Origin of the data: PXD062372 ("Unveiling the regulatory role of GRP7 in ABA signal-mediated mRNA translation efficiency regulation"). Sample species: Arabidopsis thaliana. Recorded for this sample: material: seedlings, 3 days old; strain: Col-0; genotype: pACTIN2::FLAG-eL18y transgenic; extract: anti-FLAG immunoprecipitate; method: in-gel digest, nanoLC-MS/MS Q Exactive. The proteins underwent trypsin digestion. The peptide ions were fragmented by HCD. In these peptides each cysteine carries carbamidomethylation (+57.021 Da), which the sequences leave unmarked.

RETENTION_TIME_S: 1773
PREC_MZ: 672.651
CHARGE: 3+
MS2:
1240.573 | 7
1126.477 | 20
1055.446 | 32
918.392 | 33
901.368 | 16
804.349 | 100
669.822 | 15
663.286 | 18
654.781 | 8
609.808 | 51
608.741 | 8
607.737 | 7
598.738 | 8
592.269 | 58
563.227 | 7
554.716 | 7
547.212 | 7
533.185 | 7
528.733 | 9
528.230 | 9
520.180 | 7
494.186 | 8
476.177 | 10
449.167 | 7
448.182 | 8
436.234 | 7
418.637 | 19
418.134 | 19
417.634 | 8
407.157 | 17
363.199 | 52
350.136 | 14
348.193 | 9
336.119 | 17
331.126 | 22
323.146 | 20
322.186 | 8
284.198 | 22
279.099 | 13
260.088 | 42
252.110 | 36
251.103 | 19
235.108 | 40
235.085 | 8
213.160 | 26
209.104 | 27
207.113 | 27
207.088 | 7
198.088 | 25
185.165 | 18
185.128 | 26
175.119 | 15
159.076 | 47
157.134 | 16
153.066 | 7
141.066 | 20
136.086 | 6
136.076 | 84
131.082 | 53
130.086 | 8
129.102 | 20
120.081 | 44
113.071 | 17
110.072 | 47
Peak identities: 175.12 y1 +R, 363.20 y3 +TS, 592.27 y5 +ND, 804.35 y7 +PD, 918.39 y8 +N, 1055.45 y9 +H, 528.23 y9(2+), 1126.48 y10 +A, 669.82 y12(2+) +VI, 159.08 b2 +AS, 331.13 b4 +GD, 494.19 b5 +Y, 901.37 y8-NH3, 141.07 b2-H2O, 198.09 b3-H2O, 476.18 b5-H2O, 547.21 b6-H2O, 131.08 a2, 157.13 internal AI-CO, 185.13 internal AI, 185.17 internal IV-CO, 207.11 internal YA-CO, 209.10 internal AH, 213.16 internal IV, 235.11 internal YA, 251.10 internal DY-CO, 252.11 internal HN, 260.09 internal SGD, 279.10 internal DY, 284.20 internal AIV, 322.19 internal IAH, 323.15 internal AHN, 336.12 internal GDY, 348.19 internal YAI, 350.14 internal DYA, 407.16 internal GDYA, 436.23 internal IAHN, 110.07 imm H, 136.08 imm Y, 528.73 y9(2+) isotope
Suggested sequence: ASGDYAIVIAHNPDNDTSR (confident)
Modified residues: none; Bond coverage: 11 of 18; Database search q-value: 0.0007; From protein: Large ribosomal subunit protein uL2x (RPL8C, Q42064); Order not shown by the fragments: A1-S2, G3-D4, A6-I7, V8-I9, P13-D14, N15-D16, T17-S18